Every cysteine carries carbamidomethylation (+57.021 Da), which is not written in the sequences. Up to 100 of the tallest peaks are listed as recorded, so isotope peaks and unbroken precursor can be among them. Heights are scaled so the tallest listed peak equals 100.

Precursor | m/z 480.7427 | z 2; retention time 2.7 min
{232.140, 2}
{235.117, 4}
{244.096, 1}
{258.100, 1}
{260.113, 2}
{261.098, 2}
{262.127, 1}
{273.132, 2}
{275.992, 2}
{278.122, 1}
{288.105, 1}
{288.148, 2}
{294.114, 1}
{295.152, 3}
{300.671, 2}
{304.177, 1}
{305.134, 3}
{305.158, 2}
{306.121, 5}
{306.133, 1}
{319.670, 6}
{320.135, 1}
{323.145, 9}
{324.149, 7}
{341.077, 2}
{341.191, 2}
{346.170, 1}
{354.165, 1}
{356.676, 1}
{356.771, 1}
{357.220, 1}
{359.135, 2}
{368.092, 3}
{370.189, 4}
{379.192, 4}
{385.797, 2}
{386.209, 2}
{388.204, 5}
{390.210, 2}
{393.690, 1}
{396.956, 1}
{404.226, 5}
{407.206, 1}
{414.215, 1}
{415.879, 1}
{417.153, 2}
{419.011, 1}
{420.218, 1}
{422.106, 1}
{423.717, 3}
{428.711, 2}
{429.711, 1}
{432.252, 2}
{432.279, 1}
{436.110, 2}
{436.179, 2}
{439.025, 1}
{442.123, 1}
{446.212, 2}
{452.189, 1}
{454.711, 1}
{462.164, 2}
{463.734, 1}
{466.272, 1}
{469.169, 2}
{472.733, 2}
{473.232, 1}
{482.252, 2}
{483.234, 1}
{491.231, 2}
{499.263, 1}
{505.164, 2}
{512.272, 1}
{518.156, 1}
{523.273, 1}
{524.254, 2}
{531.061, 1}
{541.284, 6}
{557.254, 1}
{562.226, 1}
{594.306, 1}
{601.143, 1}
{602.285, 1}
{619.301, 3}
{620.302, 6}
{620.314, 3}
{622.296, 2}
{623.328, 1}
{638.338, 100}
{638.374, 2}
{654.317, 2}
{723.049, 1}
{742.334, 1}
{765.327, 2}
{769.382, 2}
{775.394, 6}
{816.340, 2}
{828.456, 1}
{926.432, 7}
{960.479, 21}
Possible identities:
1) NAHPHTAGR (confidence 99%)
PTMs: none; Calculated mass: 959.4686 Da; Share of listed intensity explained: 59%; Backbone bonds with an ion: 7 of 8; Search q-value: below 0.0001; Organism: Caulobacter vibrioides; Neutral mass: 959.471 Da; Residues the ladder does not order: T6-A7
Interpreted peaks: 232.140 (y2+), 235.117 (internal HP), 295.152 (a3+), 305.134 (b3-H2O+), 306.121 (b3-NH3+), 319.670 (y6++), 323.145 (b3+), 379.192 (y7-H2O++), 386.209 (y4-H2O+), 388.204 (y7++), 393.690 (b8++), 404.226 (y4+), 407.206 (internal PHTA), 423.717 (y8++), 523.273 (y5-H2O+), 524.254 (y5-NH3+), 541.284 (y5+), 557.254 (b5+), 620.314 (y6-H2O+), 638.338 (y6+), 775.394 (y7+), 960.479 (p+)

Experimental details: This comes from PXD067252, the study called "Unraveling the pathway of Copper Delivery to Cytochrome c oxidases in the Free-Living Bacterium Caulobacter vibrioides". The material is from Caulobacter vibrioides NA1000. Sample conditions: strain: NA1000; material: whole cells. Protease: trypsin. The data come from timsTOF Pro.